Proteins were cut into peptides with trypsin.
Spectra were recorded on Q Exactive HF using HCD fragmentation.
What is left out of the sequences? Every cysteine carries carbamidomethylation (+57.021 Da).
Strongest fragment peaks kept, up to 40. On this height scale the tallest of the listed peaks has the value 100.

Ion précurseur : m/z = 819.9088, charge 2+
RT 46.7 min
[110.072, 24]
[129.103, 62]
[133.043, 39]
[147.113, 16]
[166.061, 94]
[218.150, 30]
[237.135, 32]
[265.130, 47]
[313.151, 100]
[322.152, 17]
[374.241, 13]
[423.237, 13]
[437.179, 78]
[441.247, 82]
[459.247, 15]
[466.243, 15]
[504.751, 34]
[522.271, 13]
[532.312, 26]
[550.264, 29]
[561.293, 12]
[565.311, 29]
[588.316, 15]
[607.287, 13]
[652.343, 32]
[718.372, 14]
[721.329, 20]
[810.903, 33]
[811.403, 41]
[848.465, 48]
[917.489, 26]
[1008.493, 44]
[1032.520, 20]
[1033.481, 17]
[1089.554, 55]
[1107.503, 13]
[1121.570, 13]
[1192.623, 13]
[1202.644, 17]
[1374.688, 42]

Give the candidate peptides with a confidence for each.
(fo)-HVGDLGNVTADASGVAK [85%]

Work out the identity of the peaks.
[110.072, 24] immonium H
[129.103, 62] y1-H2O
[133.043, 39] ?
[147.113, 16] y1
[166.061, 94] b1
[218.150, 30] y2
[237.135, 32] a2
[265.130, 47] b2
[313.151, 100] ?
[322.152, 17] b3
[374.241, 13] y4
[423.237, 13] ?
[437.179, 78] b4
[441.247, 82] ?
[459.247, 15] ?
[466.243, 15] ?
[504.751, 34] ?
[522.271, 13] a5
[532.312, 26] y6
[550.264, 29] b5
[561.293, 12] ?
[565.311, 29] ?
[588.316, 15] ?
[607.287, 13] b6
[652.343, 32] ?
[718.372, 14] y8
[721.329, 20] b7
[810.903, 33] parent-H2O++
[811.403, 41] parent-NH3++
[848.465, 48] ?
[917.489, 26] ?
[1008.493, 44] ?
[1032.520, 20] ?
[1033.481, 17] ?
[1089.554, 55] y12
[1107.503, 13] b11
[1121.570, 13] ?
[1192.623, 13] ?
[1202.644, 17] y13
[1374.688, 42] y15